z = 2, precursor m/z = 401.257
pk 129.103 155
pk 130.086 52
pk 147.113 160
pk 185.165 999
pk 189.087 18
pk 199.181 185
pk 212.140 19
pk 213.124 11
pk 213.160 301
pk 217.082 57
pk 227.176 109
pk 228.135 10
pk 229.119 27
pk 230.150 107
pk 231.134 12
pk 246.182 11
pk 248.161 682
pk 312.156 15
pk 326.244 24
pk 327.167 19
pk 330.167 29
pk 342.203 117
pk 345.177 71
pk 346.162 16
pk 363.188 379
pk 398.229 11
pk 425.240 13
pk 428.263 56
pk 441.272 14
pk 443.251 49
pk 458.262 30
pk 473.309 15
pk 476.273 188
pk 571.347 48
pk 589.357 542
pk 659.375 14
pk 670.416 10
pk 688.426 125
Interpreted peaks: 147.11 is y1 +K | 248.16 is y2 +T | 363.19 is y3 +D | 476.27 is y4 +I | 589.36 is y5 +L | 688.43 is y6 +V | 213.16 is b2 +LV | 326.24 is b3 +L | 129.10 is y1-H2O | 130.09 is y1-NH3 | 230.15 is y2-H2O | 231.13 is y2-NH3 | 345.18 is y3-H2O | 346.16 is y3-NH3 | 458.26 is y4-H2O | 571.35 is y5-H2O | 670.42 is y6-H2O | 185.17 is a2 | 189.09 is DT-CO internal | 199.18 is LI-CO internal | 217.08 is DT internal | 227.18 is LI internal | 229.12 is ID internal | 312.16 is IDT-H2O internal | 330.17 is IDT internal | 342.20 is LID internal | 441.27 is VLID internal | 443.25 is LIDT internal
Sequence: LVLIDTK (prob. 99%)
Modifications: none
Chemical formula: C37H68N8O11
Calculated mass: 800.5008 Da
Intensity explained: 96%
Neutral mass: 800.499 Da
Order taken from the database: none

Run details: The study's record names Sulfurospirillum multivorans and Sulfurospirillum cavolei NBRC 109482. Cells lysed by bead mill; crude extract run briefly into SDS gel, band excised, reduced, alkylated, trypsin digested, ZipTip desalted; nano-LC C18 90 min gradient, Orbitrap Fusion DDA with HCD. Sample details: material: cells; extract: crude extract, short SDS gel cleanup. enzyme=trypsin. Setup: Orbitrap Fusion, HCD.